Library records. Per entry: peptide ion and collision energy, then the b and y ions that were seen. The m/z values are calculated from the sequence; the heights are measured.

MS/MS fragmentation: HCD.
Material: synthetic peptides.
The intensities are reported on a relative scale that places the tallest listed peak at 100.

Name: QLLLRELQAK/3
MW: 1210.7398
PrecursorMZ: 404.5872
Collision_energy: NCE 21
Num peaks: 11
147.113 5 y1
218.150 4 y2
242.150 3 b2
346.208 6 y3
372.722 57 y6++
429.264 93 y7++
459.293 5 y4
485.806 100 y8++
533.324 5 b9++
542.348 18 y9++
588.335 6 y5

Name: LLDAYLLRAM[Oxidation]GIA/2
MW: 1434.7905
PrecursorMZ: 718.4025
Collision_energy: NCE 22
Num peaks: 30
203.139 7 y2
227.175 48 b2
260.160 19 y3
342.202 39 b3
407.196 10 y4
413.239 34 b4
478.233 21 y5
479.790 1 b8++
512.286 2 y9++
515.308 3 b9++
547.805 2 y10++
576.303 44 b5
588.826 29 b10++
605.318 5 y11++
617.337 90 b11++
634.334 65 y6
661.860 5 y12++
673.879 100 b12++
689.387 45 b6
747.418 60 y7
802.471 20 b7
860.502 59 y8
958.572 34 b8
1023.566 46 y9
1029.609 19 b9
1094.603 16 y10
1176.645 30 b10
1209.630 59 y11
1233.666 23 b11
1322.714 2 y12

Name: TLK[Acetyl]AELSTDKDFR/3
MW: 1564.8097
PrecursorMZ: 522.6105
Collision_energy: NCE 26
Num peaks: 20
215.139 10 b2
322.187 21 y2
385.245 6 b3
391.196 1 y6++
434.712 2 y7++
437.214 1 y3
456.282 1 b4
491.254 4 y8++
555.775 6 y9++
565.309 2 y4
591.293 39 y10++
622.822 2 b11++
676.346 100 y11++
680.336 1 y5
732.888 7 y12++
781.384 2 y6
868.416 5 y7
981.500 3 y8
1110.543 2 y9
1181.580 1 y10

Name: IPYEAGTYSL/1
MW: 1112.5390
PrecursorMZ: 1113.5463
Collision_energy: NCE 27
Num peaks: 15
211.144 25 b2
219.134 4 y2
374.207 23 b3
382.197 13 y3
503.250 87 b4
540.266 6 y5
574.287 92 b5
611.304 22 y6
631.309 44 b6
732.356 62 b7
740.346 19 y7
895.420 64 b8
903.409 9 y8
982.452 65 b9
1000.462 100 y9

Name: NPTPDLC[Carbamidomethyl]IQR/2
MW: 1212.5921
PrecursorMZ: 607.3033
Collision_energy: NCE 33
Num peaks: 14
175.119 6 y1
212.103 29 b2
303.178 5 y2
313.151 7 b3
416.262 5 y3
451.232 21 y7++
501.755 4 y8++
550.282 2 y9++
576.292 16 y4
689.376 30 y5
804.403 11 y6
901.456 100 y7
1002.504 11 y8
1099.556 2 y9